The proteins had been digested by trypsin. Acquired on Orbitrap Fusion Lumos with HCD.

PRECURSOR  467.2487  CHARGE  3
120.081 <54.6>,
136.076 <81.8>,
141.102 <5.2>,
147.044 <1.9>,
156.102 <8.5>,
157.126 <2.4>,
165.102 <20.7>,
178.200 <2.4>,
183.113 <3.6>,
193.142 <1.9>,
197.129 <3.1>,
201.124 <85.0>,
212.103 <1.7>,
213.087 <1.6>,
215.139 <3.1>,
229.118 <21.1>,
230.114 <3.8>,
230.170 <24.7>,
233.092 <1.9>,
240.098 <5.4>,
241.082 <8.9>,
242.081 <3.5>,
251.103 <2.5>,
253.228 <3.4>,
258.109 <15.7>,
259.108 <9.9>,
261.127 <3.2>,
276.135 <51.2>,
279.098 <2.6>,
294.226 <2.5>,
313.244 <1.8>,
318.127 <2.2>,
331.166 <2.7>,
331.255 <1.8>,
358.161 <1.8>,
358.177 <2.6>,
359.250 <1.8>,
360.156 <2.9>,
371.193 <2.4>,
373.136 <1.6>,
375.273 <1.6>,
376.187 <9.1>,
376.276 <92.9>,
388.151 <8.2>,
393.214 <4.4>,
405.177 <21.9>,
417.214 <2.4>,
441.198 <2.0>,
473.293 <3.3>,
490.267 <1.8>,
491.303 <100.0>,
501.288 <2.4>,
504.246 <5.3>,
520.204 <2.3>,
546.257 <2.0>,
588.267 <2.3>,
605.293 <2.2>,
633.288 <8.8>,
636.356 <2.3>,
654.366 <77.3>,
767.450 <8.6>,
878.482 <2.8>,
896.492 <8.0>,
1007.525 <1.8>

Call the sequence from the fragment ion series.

From precursor m/z 467.2487 and charge 3+, the neutral mass comes to 1398.724 Da.

From a start of water plus a proton (19.018), the y ions read from the C-terminal end:
y1 376.276: +357.258 = K(+229.16)
y2 491.303: +115.027 = D
y3 654.366: +163.063 = Y
y4 767.450: +113.084 = L/I
y5 896.492: +129.042 = E
The last y ion falls 503.24 short of MH+, which corresponds to residues not identified by this step

b series read N-terminus first; origin at a proton (1.007):
b2 229.118: +228.111 = tentatively D + L/I, or E + V, or M + P, order unknown
b3 376.187: +147.069 = F
b4 504.246: +128.059 = Q
b5 633.288: +129.042 = E

Result: <gap 228.111>FQELYDK[+229.1629], incomplete where a mass is shown. Leu and Ile weigh the same, so both are written L.

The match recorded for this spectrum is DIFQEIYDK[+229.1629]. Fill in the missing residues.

228.111: DI, 228.111 by calculation
The whole peptide comes to 1398.723 Da, against 1398.724 measured.

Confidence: almost certain, 99%
Interpreted peaks: 120.081 -> imm(F); 136.076 -> imm(Y); 201.124 -> a(2); 229.118 -> b(2); 230.114 -> QE-CO internal; 230.170 -> intact tag; 240.098 -> QE-H2O internal; 251.103 -> YD-CO internal; 258.109 -> QE internal; 276.135 -> FQ internal; 279.098 -> YD internal; 358.177 -> b(3)-H2O; 359.250 -> y(1)-NH3; 371.193 -> QEI internal; 376.187 -> b(3); 376.276 -> y(1); 405.177 -> FQE internal; 473.293 -> y(2)-H2O; 491.303 -> y(2); 504.246 -> b(4); 605.293 -> a(5); 633.288 -> b(5); 636.356 -> y(3)-H2O; 654.366 -> y(3); 767.450 -> y(4); 878.482 -> y(5)-H2O; 896.492 -> y(5); 1007.525 -> y(6)-NH3